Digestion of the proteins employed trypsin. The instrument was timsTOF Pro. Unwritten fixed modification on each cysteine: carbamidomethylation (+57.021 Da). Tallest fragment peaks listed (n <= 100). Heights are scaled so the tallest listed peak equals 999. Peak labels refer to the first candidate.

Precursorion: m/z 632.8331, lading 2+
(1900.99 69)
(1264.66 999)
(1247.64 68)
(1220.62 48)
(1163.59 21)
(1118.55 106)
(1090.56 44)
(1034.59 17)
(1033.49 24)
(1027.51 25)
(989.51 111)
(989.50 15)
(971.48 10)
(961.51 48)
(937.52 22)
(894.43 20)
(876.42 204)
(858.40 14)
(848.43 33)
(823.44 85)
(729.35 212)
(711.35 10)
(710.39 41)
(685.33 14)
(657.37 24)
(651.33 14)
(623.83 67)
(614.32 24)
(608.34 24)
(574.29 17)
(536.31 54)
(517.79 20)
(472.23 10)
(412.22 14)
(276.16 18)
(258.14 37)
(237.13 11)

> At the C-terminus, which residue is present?
The residue is lysine (K).

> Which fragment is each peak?
y2 +EK at 276.16, y4 +FL at 536.31, y5 +D at 651.33, y7 +NE at 894.43, y9 +IR at 1163.59, b5 at 614.32, b6 +D at 729.35, b7 +F at 876.42, b8 +L at 989.50, b9 +E at 1118.55, y2-H2O at 258.14, y8-NH3 at 1033.49, b6-H2O at 711.35, b7-H2O at 858.40, b8-H2O at 971.48, a7 at 848.43, a8 at 961.51, a9 at 1090.56, precursor-H2O²⁺ at 623.83, precursor at 1264.66

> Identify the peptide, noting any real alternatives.
TIRNEDFLEK (confidence 0.99)

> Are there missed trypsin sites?
1, C-terminal to R3.

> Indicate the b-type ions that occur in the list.
b5, b6, b7, b8 and b9.

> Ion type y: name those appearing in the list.
y2, y4, y5, y7 and y9.

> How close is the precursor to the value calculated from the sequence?
m/z calculated: 632.8302. Resulting error: +4.5 ppm.